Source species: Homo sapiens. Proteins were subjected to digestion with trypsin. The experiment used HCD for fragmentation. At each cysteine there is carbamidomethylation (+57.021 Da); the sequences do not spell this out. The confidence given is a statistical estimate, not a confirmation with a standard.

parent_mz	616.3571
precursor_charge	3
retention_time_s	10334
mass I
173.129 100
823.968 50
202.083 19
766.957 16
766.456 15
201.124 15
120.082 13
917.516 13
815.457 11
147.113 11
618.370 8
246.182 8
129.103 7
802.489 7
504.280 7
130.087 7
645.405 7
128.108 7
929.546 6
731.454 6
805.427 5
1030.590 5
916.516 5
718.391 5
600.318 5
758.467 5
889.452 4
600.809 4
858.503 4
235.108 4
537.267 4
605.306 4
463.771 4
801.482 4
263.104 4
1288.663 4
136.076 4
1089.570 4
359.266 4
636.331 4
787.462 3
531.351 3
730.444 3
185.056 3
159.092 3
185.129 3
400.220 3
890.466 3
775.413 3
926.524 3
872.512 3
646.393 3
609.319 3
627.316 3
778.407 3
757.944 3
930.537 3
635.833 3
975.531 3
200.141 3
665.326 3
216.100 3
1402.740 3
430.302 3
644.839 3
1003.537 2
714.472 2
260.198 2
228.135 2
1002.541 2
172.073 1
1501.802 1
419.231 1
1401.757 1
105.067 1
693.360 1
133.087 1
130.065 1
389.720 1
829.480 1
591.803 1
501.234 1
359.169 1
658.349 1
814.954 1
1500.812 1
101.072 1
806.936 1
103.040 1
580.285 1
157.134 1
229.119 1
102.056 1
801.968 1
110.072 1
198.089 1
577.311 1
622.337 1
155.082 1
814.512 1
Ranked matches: {"SIN(deam)SRVFIGNLNTALVK": "leaning", "SIN(deam)SRVFIGNLNTAIVK": "doubtful"}
Leucine and isoleucine cannot be told apart here.
Peak labels for the leading candidate: immonium F (120.082), y1-18 (129.103), y1-17 (130.087), y1 (147.113), internal AL-28 (157.134), internal GN (172.073), a2 (173.129), internal AL (185.129), internal NT-18 (198.089), internal NL-28 (200.141), b2 (201.124), internal NT (216.100), internal NL (228.135), internal IN(deam) (229.119), y2 (246.182), internal N(deam)SR (359.169), y3 (359.266), internal LNTA (400.220), y4 (430.302), y5 (531.351), y6 (645.405), b6 (658.349), y14-17(2+) (757.944), y14(2+) (766.456), y14(2+)+i (766.957), b7 (805.427), y15-18(2+) (814.954), y15-17(2+) (815.457), y15(2+) (823.968), y8 (872.512), y9 (929.546), b9 (975.531), b10 (1089.570)